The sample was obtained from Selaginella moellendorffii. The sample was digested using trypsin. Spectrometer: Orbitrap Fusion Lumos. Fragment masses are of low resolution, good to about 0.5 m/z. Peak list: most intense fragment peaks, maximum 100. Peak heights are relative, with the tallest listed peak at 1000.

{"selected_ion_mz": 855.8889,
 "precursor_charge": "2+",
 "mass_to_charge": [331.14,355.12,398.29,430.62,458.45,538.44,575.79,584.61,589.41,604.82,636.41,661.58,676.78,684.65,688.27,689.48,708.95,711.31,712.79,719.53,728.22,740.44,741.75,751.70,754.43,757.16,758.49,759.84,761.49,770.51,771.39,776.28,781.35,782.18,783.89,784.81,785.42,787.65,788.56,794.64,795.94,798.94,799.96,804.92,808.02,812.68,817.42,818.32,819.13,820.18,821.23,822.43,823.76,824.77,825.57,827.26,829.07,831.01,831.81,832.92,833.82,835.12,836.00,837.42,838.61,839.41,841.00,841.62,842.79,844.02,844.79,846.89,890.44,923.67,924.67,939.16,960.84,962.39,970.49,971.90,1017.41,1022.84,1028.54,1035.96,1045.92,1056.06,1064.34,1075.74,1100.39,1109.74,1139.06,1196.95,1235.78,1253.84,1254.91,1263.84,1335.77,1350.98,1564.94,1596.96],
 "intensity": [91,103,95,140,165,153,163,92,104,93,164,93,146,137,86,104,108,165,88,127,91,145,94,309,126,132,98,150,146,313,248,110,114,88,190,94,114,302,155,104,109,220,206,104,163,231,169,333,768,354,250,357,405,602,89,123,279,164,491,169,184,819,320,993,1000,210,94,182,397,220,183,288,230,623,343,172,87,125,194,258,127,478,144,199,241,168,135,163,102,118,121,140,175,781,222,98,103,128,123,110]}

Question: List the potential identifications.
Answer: SAAEVGSSVATDSGDTEK (98%)

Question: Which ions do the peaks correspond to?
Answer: 636.41 -> y6, 751.70 -> y7, 923.67 -> y9, 1022.84 -> y10, 1109.74 -> y11, 1196.95 -> y12, 1253.84 -> y13, 741.75 -> y15(2+), 812.68 -> y17(2+), 458.45 -> b5, 689.48 -> b8, 960.84 -> b11, 1075.74 -> b12, 1564.94 -> b17, 1235.78 -> y13-18, 584.61 -> b7-18, 841.62 -> b10-18, 661.58 -> a8, 924.67 -> y9 M+1, 1254.91 -> y13 M+1